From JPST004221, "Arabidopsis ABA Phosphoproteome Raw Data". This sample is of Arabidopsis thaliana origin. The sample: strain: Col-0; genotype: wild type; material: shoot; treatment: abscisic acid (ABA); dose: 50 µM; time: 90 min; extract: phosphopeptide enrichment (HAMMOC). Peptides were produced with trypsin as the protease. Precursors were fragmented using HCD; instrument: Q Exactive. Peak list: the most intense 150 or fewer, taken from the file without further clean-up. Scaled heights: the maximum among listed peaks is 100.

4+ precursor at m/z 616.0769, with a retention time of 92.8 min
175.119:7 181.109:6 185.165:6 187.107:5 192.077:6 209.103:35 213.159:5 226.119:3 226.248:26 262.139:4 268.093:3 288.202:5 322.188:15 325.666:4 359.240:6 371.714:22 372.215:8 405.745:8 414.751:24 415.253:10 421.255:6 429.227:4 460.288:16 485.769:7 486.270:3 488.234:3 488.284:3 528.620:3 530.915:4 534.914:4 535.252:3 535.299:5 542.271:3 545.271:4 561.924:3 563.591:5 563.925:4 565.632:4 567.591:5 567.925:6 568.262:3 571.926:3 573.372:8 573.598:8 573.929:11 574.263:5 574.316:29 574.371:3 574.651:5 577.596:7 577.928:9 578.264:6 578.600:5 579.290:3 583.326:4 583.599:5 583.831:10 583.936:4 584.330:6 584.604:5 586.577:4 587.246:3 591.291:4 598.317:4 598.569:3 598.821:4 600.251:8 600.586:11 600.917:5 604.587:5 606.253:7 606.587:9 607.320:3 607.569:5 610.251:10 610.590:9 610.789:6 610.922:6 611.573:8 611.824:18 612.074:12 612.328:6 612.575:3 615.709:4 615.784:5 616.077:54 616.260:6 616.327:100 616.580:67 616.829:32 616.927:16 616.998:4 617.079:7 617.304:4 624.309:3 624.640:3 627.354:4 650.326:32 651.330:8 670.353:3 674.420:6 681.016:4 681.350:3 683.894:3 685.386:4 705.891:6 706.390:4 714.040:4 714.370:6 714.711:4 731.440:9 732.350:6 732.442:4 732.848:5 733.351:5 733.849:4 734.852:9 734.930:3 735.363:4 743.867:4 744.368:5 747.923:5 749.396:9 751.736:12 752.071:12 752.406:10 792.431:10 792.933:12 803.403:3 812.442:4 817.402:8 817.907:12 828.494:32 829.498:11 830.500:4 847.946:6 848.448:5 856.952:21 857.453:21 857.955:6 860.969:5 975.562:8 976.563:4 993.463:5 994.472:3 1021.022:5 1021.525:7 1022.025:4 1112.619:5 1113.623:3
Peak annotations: y1 = 175.119 | y2 = 288.202 | y3 = 359.240 | y4 = 460.288 | y5 = 573.372 | y6 = 674.420 | y7 = 731.440 | y8 = 828.494 | y8²⁺ = 414.751 | y9 = 975.562 | y9²⁺ = 488.284 | y10 = 1112.619 | y12²⁺ = 685.386 | y14²⁺ = 792.431 | y14³⁺ = 528.620 | y15²⁺ = 856.952 | y18²⁺ = 1021.022 | y18³⁺ = 681.016 | y19³⁺ = 714.040 | y20³⁺ = 751.736 | y21⁴⁺ = 598.317 | b2 = 209.103 | b3 = 322.188 | b4 = 421.255 | b5 = 535.299 | b6 = 650.326 | b6²⁺ = 325.666 | b7 = 749.396 | b9 = 993.463 | b13²⁺ = 743.867 | b14²⁺ = 817.402 | b14³⁺ = 545.271 | y8-H2O²⁺ = 405.745 | y15-H2O²⁺ = 847.946 | b9-H2O²⁺ = 488.234 | a2 = 181.109 | parent-H2O⁴⁺ = 611.573 | parent-NH3⁴⁺ = 611.824 | parent⁴⁺ = 616.077 | internal LV-CO = 185.165 | internal LV = 213.159 | internal EKHF = 542.271 | y8²⁺+i = 415.253 | y21⁴⁺+i = 598.569 | y21⁴⁺+2i = 598.821 | parent-NH3⁴⁺+i = 612.074 | parent-NH3⁴⁺+2i = 612.328 | parent-NH3⁴⁺+3i = 612.575 | parent⁴⁺+i = 616.327 | parent⁴⁺+2i = 616.580 | parent⁴⁺+3i = 616.829 | b6+i = 651.330 | y18³⁺+i = 681.350 | y19³⁺+i = 714.370 | y19³⁺+2i = 714.711 | y7+i = 732.442 | b13²⁺+i = 744.368 | y20³⁺+i = 752.071 | y20³⁺+2i = 752.406 | y14²⁺+i = 792.933 | b14²⁺+i = 817.907 | y8+i = 829.498 | y8+2i = 830.500 | y15-H2O²⁺+i = 848.448 | y15²⁺+i = 857.453 | y15²⁺+2i = 857.955 | y9+i = 976.563 | b9+i = 994.472 | y18²⁺+i = 1021.525 | y18²⁺+2i = 1022.025 | y10+i = 1113.623
Suggested sequence: AHLVNDVEDVEKHFPGTLTAIR (secure, 99%)
Calculated mass: 2460.2761 Da
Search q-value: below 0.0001
Order taken from the database: E11-K12